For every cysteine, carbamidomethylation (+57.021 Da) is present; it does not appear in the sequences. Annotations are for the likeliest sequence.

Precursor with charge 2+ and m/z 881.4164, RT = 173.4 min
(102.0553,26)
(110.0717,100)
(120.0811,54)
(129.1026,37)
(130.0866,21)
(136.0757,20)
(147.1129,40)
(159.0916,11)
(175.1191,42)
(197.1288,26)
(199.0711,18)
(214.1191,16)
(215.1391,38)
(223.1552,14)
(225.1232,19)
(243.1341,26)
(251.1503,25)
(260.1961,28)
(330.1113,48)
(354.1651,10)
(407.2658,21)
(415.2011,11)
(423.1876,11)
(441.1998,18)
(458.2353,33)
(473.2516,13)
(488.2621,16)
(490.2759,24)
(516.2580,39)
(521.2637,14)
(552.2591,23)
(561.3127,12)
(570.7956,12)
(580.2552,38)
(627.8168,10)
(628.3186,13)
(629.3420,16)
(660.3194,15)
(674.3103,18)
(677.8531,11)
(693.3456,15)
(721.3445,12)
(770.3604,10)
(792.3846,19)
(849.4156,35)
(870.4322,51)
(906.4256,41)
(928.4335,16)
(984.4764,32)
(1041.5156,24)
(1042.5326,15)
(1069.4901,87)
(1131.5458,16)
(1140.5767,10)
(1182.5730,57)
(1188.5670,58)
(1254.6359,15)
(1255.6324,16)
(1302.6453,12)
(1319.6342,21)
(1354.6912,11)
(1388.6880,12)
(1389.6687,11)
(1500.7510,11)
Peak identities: 175.1191 y1 +R, 490.2759 y4 +PAF, 561.3127 y5 +A, 721.3445 y6 +C, 792.3846 y7 +A, 906.4256 y8 +N, 1069.4901 y9 +Y, 1182.5730 y10 +L, 1319.6342 y11 +H, 660.3194 y11^2, 330.1113 b3 +[-17.0265]-QAM[+15.9949], 580.2552 b5 +IH, 693.3456 b6 +L, 473.2516 y4-NH3, 516.2580 b5-CH4SO, 629.3420 b6-CH4SO, 552.2591 a5, 849.4156 precursor-CH4SO^2, 110.0717 imm(H), 120.0811 imm(F), 136.0757 imm(Y)
Best match: [-17.0265]-QAM[+15.9949]IHLYNACAPAFR
Certainty: secure, 99%
Modifications: cyclisation to pyroglutamate on the N-terminus and oxidation on M3 | Formula: C78H116N22O21S2 | Calculated mass: 1760.8127 Da | Precursor mass error: +3.2 ppm | Intensity explained: 46% | Backbone bonds with an ion: 10 of 14 | From protein: 2-isopropylmalate synthase (leuA, A0ABR4RF75) | Residues: 125-139 | Residues whose order the peaks leave open: Q1-M3, P12-F14
Likely co-fragmented peptide: RPLCQDTGIVNVFLK/2 at m/z 880.48, with 147.1129 y1, 260.1961 y2, 407.2658 y3, 770.3604 b6, 928.4335 b8, 1041.5156 b9, 1140.5767 b10

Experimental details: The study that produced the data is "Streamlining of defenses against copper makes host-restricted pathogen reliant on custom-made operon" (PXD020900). The sample comes from Bordetella bronchiseptica. The study examines how Bordetella species cope with copper excess. Bacteria grown in Stainer-Scholte medium with or without 2 mM CuSO4 were analysed by shotgun proteomics of soluble and insoluble fractions to find copper-induced proteins. Sample conditions: material: cells; medium: Stainer-Scholte medium. Proteins were digested with trypsin. The instrument was Q Exactive.